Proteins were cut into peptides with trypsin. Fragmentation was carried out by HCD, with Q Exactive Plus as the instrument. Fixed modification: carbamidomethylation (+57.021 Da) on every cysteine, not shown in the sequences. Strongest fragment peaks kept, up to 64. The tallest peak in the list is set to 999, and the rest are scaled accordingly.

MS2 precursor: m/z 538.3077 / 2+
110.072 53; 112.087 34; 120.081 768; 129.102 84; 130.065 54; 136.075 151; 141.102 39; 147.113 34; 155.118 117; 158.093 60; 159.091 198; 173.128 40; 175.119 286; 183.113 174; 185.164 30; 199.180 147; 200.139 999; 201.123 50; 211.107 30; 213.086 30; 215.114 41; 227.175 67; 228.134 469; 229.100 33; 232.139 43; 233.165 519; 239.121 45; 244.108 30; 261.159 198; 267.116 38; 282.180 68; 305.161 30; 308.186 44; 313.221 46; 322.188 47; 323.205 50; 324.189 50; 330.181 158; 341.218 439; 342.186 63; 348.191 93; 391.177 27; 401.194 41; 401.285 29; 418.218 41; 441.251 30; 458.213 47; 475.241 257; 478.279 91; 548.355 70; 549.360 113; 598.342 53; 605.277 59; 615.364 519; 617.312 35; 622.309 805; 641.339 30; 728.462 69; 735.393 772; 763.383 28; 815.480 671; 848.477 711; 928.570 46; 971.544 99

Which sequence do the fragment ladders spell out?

Neutral mass 1074.601 Da (precursor m/z 538.3077, 2+).

The y-ion series, read from the C-terminus, with a start of 19.018 (water plus a proton):
y1 175.119: +156.101 = R
y2 232.139: +57.020 = G
y3 418.218: +186.079 = W
y4 475.241: +57.023 = G
y5 622.309: +147.068 = F
y6 735.393: +113.084 = L/I
y7 848.477: +113.084 = L/I
End of the y ladder to MH+: 227.13 = a gap consistent with A + R, or L/I + N, or Q + V

The b ions, taken from the N-terminus, build up from a proton (1.007):
b2 228.134: +227.127 = a gap consistent with A + R, or L/I + N, or Q + V
b3 341.218: +113.084 = L/I

Partial sequence: [gap 227.127]LLFGWGR. Any L could be I.

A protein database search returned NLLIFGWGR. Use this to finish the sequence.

- NL: calculated 227.127, observed 227.127
The whole peptide comes to 1074.597 Da, against 1074.601 measured.

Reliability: 0.99
Ion assignments: 112.087 imm. R-NH3; 120.081 imm. F; 158.093 y1-NH3; 159.091 imm. W; 175.119 y1; 199.180 int. LL-CO; 200.139 a2; 211.107 b2-NH3; 215.114 y2-NH3; 227.175 int. LL; 228.134 b2; 232.139 y2; 233.165 int. IF-CO; 244.108 int. GW; 261.159 int. IF; 313.221 a3; 323.205 b3-H2O; 324.189 b3-NH3; 341.218 b3; 391.177 int. FGW; 401.194 y3-NH3; 418.218 y3; 458.213 y4-NH3; 475.241 y4; 605.277 y5-NH3; 622.309 y5; 735.393 y6; 848.477 y7